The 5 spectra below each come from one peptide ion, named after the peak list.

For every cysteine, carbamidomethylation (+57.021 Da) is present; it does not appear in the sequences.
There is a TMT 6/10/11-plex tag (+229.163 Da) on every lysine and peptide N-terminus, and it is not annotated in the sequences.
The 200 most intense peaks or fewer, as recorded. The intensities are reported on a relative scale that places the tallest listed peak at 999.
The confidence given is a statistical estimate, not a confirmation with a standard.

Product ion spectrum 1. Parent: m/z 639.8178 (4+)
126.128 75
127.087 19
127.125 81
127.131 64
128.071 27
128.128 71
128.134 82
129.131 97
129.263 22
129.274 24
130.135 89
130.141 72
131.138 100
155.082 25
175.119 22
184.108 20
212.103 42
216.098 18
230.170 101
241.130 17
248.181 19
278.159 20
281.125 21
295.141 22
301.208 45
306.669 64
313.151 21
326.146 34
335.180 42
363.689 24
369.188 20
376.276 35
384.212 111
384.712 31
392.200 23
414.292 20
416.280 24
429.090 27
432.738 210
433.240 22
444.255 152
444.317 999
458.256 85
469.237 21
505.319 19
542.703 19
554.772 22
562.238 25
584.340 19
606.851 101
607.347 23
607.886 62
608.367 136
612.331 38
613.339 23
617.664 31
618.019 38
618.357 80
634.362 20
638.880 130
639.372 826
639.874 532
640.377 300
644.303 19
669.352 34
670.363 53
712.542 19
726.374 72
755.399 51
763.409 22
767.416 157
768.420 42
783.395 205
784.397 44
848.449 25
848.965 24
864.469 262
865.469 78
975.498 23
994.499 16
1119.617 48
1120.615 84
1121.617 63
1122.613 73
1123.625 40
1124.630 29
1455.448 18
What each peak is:
m/z 175.119: y(1)
m/z 670.363: y(8)
m/z 767.416: y(9)
m/z 384.212: y(9)²⁺
m/z 864.469: y(10)
m/z 432.738: y(10)²⁺
m/z 458.256: b(4)
m/z 612.331: b(6)
m/z 669.352: b(7)
m/z 726.374: b(8)
m/z 783.395: b(9)
m/z 994.499: b(12)
m/z 975.498: y(11)-NH3
m/z 584.340: a(6)
m/z 755.399: a(9)
m/z 212.103: int. GGP
m/z 216.098: int. GAS
m/z 295.141: int. PSQ-H2O
m/z 313.151: int. PSQ
m/z 326.146: int. PGGGG
m/z 230.170: intact tag
m/z 126.128: reporter
m/z 127.125: reporter
m/z 127.131: reporter
m/z 128.128: reporter
m/z 128.134: reporter
m/z 129.131: reporter
m/z 130.135: reporter
m/z 130.141: reporter
m/z 131.138: reporter
m/z 384.712: y(9)²⁺+i
m/z 433.240: y(10)²⁺+i
m/z 613.339: b(6)+i
m/z 768.420: y(9)+i
m/z 784.397: b(9)+i
m/z 865.469: y(10)+i
Top hit: GGGGPGGGGPGGGGASGGPSQPPGGGGPGIR, 90%
Share of listed intensity explained: 36%
Bond coverage: 10 of 30
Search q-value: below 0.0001

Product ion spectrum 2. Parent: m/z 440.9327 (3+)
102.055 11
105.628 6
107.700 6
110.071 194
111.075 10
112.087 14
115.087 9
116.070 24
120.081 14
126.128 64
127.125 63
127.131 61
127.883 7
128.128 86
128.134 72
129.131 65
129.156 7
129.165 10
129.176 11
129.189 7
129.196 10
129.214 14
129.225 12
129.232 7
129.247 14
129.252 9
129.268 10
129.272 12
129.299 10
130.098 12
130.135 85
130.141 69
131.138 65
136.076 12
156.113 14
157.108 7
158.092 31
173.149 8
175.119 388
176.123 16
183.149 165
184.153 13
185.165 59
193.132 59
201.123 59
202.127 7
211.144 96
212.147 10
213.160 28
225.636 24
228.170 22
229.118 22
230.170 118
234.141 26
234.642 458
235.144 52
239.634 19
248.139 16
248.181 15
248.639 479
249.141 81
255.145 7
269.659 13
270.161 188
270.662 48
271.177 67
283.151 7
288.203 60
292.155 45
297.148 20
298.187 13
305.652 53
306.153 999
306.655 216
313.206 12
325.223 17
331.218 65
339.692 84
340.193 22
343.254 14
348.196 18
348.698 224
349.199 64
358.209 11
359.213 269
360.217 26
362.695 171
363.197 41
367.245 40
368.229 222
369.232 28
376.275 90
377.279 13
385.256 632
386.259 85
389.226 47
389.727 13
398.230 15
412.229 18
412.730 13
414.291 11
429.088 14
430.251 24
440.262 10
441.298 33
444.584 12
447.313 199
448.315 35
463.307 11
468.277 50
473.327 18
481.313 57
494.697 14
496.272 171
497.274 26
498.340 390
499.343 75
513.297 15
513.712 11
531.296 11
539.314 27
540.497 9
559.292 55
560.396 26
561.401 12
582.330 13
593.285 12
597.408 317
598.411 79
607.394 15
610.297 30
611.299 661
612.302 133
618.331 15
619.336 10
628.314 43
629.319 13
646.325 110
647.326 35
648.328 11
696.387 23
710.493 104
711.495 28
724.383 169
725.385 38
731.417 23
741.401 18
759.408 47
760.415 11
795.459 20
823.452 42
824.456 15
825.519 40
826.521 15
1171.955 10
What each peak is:
m/z 175.119: y(1)
m/z 288.203: y(2)
m/z 385.256: y(3)
m/z 193.132: y(3)²⁺
m/z 498.340: y(4)
m/z 597.408: y(5)
m/z 710.493: y(6)
m/z 825.519: y(7)
m/z 359.213: b(1)
m/z 496.272: b(2)
m/z 248.639: b(2)²⁺
m/z 611.299: b(3)
m/z 306.153: b(3)²⁺
m/z 724.383: b(4)
m/z 362.695: b(4)²⁺
m/z 823.452: b(5)
m/z 412.229: b(5)²⁺
m/z 157.108: y(1)-H2O
m/z 158.092: y(1)-NH3
m/z 271.177: y(2)-NH3
m/z 367.245: y(3)-H2O
m/z 368.229: y(3)-NH3
m/z 481.313: y(4)-NH3
m/z 239.634: b(2)-H2O²⁺
m/z 593.285: b(3)-H2O
m/z 297.148: b(3)-H2O²⁺
m/z 331.218: a(1)
m/z 468.277: a(2)
m/z 696.387: a(4)
m/z 795.459: a(5)
m/z 183.149: int. LP-CO
m/z 185.165: int. LV-CO
m/z 201.123: int. DL-CO
m/z 211.144: int. LP
m/z 213.160: int. LV
m/z 229.118: int. DL
m/z 102.055: imm E
m/z 110.071: imm H
m/z 112.087: imm R-NH3
m/z 230.170: intact tag
m/z 126.128: reporter
m/z 127.125: reporter
m/z 127.131: reporter
m/z 128.128: reporter
m/z 128.134: reporter
m/z 129.131: reporter
m/z 130.135: reporter
m/z 130.141: reporter
m/z 131.138: reporter
m/z 111.075: imm H+i
m/z 176.123: y(1)+i
m/z 184.153: int. LP-CO+i
m/z 202.127: int. DL-CO+i
m/z 212.147: int. LP+i
m/z 249.141: b(2)²⁺+i
m/z 306.655: b(3)²⁺+i
m/z 360.217: b(1)+i
m/z 363.197: b(4)²⁺+i
m/z 369.232: y(3)-NH3+i
m/z 386.259: y(3)+i
m/z 412.730: b(5)²⁺+i
m/z 497.274: b(2)+i
m/z 499.343: y(4)+i
m/z 598.411: y(5)+i
m/z 612.302: b(3)+i
m/z 711.495: y(6)+i
m/z 725.385: b(4)+i
m/z 824.456: b(5)+i
m/z 826.521: y(7)+i
Top hit: EHDLVLPIR, 99%
Share of listed intensity explained: 74%
Bond coverage: 8 of 8
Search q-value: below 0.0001

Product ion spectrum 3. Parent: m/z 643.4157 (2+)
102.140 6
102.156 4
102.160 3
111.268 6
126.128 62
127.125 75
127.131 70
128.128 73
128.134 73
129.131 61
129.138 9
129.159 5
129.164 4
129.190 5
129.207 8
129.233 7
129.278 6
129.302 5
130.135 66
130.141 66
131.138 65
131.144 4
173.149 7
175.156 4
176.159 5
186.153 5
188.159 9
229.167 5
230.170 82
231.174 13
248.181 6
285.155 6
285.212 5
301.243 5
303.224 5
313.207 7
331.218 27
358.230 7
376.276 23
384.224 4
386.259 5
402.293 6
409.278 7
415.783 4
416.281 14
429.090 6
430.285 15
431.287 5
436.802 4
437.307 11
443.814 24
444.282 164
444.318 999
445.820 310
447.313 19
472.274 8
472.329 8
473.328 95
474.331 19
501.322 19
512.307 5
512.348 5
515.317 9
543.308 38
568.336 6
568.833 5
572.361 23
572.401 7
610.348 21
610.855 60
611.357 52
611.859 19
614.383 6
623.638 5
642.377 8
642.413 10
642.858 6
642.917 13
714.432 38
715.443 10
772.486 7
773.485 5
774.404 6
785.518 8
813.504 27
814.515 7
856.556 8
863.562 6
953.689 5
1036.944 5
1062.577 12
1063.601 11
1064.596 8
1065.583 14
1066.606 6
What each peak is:
m/z 376.276: y(1)
m/z 473.328: y(2)
m/z 572.401: y(3)
m/z 331.218: b(1)
m/z 430.285: b(2)
m/z 501.322: b(3)
m/z 572.361: b(4)
m/z 714.432: b(6)
m/z 813.504: b(7)
m/z 303.224: a(1)
m/z 402.293: a(2)
m/z 230.170: intact tag
m/z 126.128: reporter
m/z 127.125: reporter
m/z 127.131: reporter
m/z 128.128: reporter
m/z 128.134: reporter
m/z 129.131: reporter
m/z 129.138: reporter
m/z 130.135: reporter
m/z 130.141: reporter
m/z 131.138: reporter
m/z 131.144: reporter
m/z 231.174: intact tag+i
m/z 431.287: b(2)+i
m/z 474.331: y(2)+i
Top hit: TVAAAAVPK, 90%
Share of listed intensity explained: 33%
Bond coverage: 7 of 8
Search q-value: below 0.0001

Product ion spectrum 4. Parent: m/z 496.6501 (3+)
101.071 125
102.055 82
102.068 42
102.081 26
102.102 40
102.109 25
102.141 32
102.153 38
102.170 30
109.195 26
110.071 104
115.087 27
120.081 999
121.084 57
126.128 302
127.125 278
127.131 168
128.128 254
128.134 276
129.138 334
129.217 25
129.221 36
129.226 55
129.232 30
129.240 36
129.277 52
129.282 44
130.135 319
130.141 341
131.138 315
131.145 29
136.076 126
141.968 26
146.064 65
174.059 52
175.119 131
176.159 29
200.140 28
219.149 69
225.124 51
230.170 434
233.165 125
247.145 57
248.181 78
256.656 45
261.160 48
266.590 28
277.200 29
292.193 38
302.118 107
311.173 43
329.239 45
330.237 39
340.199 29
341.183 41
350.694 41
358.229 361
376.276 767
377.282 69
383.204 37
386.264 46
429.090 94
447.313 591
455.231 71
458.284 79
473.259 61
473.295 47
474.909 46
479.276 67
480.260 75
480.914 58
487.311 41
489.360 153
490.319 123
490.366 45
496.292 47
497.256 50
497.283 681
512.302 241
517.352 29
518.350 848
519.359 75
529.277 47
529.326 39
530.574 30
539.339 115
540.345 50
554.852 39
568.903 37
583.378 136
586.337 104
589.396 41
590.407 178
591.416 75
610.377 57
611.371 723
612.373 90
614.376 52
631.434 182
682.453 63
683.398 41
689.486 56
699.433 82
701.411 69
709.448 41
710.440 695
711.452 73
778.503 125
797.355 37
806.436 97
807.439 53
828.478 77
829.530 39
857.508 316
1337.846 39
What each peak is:
m/z 376.276: y(1)
m/z 447.313: y(2)
m/z 518.350: y(3)
m/z 631.434: y(4)
m/z 778.503: y(5)
m/z 358.229: b(1)
m/z 512.302: b(3)
m/z 611.371: b(4)
m/z 710.440: b(5)
m/z 857.508: b(6)
m/z 330.237: a(1)
m/z 583.378: a(4)
m/z 219.149: int. VF-CO
m/z 233.165: int. FI-CO
m/z 247.145: int. VF
m/z 261.160: int. FI
m/z 101.071: imm Q
m/z 120.081: imm F
m/z 230.170: intact tag
m/z 126.128: reporter
m/z 127.125: reporter
m/z 127.131: reporter
m/z 128.128: reporter
m/z 128.134: reporter
m/z 129.138: reporter
m/z 130.135: reporter
m/z 130.141: reporter
m/z 131.138: reporter
m/z 131.145: reporter
m/z 121.084: imm F+i
m/z 377.282: y(1)+i
m/z 612.373: b(4)+i
Top hit: QPGVVFIAAK, 99%
Share of listed intensity explained: 65%
Bond coverage: 8 of 9
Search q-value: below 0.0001

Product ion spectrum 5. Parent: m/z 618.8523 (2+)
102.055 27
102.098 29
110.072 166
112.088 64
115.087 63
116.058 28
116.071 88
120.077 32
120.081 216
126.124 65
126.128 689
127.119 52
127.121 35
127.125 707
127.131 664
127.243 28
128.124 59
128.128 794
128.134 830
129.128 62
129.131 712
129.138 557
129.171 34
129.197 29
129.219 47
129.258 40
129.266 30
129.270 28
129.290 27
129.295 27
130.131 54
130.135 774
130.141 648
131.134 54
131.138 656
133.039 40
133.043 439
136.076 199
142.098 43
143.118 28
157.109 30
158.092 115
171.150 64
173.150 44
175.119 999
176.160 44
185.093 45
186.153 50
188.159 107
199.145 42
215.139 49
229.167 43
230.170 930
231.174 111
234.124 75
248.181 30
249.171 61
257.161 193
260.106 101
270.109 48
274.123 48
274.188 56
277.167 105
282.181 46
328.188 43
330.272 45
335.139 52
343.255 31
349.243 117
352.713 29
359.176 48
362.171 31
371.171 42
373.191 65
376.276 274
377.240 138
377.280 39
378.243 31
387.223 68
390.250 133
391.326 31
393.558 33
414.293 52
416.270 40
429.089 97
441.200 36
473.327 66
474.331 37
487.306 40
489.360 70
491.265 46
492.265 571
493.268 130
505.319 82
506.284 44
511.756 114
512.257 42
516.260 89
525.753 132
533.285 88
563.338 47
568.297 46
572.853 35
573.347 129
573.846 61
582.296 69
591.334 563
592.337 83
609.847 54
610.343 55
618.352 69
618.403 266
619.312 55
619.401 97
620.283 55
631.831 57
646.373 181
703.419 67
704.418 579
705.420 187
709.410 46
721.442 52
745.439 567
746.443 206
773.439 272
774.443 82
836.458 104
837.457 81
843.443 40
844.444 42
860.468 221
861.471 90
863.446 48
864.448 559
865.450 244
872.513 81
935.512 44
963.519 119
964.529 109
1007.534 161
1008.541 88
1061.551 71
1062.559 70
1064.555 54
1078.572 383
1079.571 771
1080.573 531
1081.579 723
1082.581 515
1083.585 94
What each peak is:
m/z 175.119: y(1)
m/z 274.188: y(2)
m/z 533.285: y(4)
m/z 646.373: y(5)
m/z 745.439: y(6)
m/z 860.468: y(7)
m/z 377.240: b(1)
m/z 492.265: b(2)
m/z 591.334: b(3)
m/z 704.418: b(4)
m/z 864.448: b(5)
m/z 963.519: b(6)
m/z 157.109: y(1)-H2O
m/z 158.092: y(1)-NH3
m/z 257.161: y(2)-NH3
m/z 516.260: y(4)-NH3
m/z 843.443: y(7)-NH3
m/z 349.243: a(1)
m/z 563.338: a(3)
m/z 836.458: a(5)
m/z 609.847: precursor-H2O²⁺
m/z 610.343: precursor-NH3²⁺
m/z 171.150: int. VV-CO
m/z 199.145: int. VV
m/z 260.106: int. CV
m/z 274.123: int. LC
m/z 328.188: int. DVL
m/z 359.176: int. CVV
m/z 373.191: int. VLC
m/z 112.088: imm R-NH3
m/z 120.081: imm F
m/z 133.043: imm C(cam)
m/z 230.170: intact tag
m/z 126.124: reporter
m/z 126.128: reporter
m/z 127.119: reporter
m/z 127.121: reporter
m/z 127.125: reporter
m/z 127.131: reporter
m/z 128.124: reporter
m/z 128.128: reporter
m/z 128.134: reporter
m/z 129.128: reporter
m/z 129.131: reporter
m/z 129.138: reporter
m/z 130.131: reporter
m/z 130.135: reporter
m/z 130.141: reporter
m/z 131.134: reporter
m/z 131.138: reporter
m/z 231.174: intact tag+i
m/z 378.243: b(1)+i
m/z 493.268: b(2)+i
m/z 592.337: b(3)+i
m/z 705.420: b(4)+i
m/z 746.443: y(6)+i
m/z 837.457: a(5)+i
m/z 844.444: y(7)-NH3+i
m/z 861.471: y(7)+i
m/z 865.450: b(5)+i
m/z 964.529: b(6)+i
Top hit: FDVLCVVR, 99%
Share of listed intensity explained: 65%
Bond coverage: 7 of 7
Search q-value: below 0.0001

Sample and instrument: Organism(s): Rattus norvegicus. Cleavage enzyme: trypsin. Acquired on LTQ Orbitrap Elite.